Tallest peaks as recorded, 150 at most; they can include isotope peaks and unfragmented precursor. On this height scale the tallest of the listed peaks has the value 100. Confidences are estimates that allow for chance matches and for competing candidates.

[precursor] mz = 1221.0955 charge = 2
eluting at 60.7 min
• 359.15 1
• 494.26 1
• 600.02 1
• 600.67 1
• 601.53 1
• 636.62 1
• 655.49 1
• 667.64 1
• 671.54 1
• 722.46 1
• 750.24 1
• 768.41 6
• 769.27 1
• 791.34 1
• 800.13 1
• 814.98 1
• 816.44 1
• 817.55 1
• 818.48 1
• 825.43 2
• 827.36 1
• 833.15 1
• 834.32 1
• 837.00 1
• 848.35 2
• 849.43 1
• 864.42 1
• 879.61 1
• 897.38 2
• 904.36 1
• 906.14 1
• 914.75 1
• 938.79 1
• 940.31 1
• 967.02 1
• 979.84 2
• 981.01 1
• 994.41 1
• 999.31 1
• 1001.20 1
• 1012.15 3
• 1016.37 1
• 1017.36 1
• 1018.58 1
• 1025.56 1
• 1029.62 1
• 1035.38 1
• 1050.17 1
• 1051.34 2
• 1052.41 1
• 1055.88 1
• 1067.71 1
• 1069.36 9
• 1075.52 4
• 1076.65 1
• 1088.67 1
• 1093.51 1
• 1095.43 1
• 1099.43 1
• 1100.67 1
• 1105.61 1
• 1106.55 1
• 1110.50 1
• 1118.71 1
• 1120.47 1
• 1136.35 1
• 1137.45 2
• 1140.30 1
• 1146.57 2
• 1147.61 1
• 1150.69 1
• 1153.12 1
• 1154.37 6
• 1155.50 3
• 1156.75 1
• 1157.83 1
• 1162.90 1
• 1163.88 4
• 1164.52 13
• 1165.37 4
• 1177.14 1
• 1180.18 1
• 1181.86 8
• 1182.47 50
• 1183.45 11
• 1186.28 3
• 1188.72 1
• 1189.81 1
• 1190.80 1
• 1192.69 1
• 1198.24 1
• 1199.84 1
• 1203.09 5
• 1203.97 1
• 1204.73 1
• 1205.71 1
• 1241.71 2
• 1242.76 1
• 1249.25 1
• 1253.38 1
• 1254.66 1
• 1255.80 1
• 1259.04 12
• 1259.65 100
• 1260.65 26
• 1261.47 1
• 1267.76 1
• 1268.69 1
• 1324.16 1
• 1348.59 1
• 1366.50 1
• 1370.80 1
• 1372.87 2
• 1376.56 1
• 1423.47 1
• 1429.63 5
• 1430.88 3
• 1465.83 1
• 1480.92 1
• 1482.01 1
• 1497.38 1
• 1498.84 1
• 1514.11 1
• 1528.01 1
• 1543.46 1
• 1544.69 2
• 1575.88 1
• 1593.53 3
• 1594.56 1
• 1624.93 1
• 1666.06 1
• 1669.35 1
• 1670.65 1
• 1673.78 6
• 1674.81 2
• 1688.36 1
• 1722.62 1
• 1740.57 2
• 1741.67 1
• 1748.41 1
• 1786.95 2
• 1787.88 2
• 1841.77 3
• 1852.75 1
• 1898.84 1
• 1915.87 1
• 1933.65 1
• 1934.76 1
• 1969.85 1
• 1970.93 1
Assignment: SDYAAFIEN(deam)GIPSGGLFTGAEVPK
Match confidence: 0.98
Chemical formula: C111H165N25O37
Error: -1.4 ppm
Matched intensity: 64%
Bonds covered: 9 of 23
Order not shown by the fragments: S1-F6, P12-S13, G14-L16, F17-T18, G19-K24
Ions assigned:
848.35 → y8
1075.52 → y11
1259.65 → y13
1372.87 → y14
1429.63 → y15
1544.69 → y16
1673.78 → y17
1786.95 → y18
768.41 → b7
1069.36 → b10
1182.47 → b11
1593.53 → b16
1841.77 → b18
1241.71 → y13-H2O
1164.52 → b11-H2O
1154.37 → a11
769.27 → b7 13C
849.43 → y8 13C
1076.65 → y11 13C
1183.45 → b11 13C
1242.76 → y13-H2O 13C
1260.65 → y13 13C
1594.56 → b16 13C
1674.81 → y17 13C
1787.88 → y18 13C

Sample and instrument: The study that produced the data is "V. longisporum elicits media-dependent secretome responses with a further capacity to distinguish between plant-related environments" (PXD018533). The sample comes from Verticillium longisporum. Supernatant proteins precipitated with TCA/acetone, separated by 12% SDS-PAGE, lanes cut into ten slices, in-gel trypsin digestion; C18 PepMap nano-LC with LTQ Velos Pro MS/MS; Proteome Discoverer Sequest/Mascot search, spectral counting. The sample: strain: Vl43; material: culture supernatant (exoproteome); medium: simulated xylem medium; time: 4 days in test medium after 4 days pre-culture. The digestion used trypsin. MS2 spectra: CID, acquired on LTQ Orbitrap Velos. Expect fragment mass errors of up to 0.5 m/z.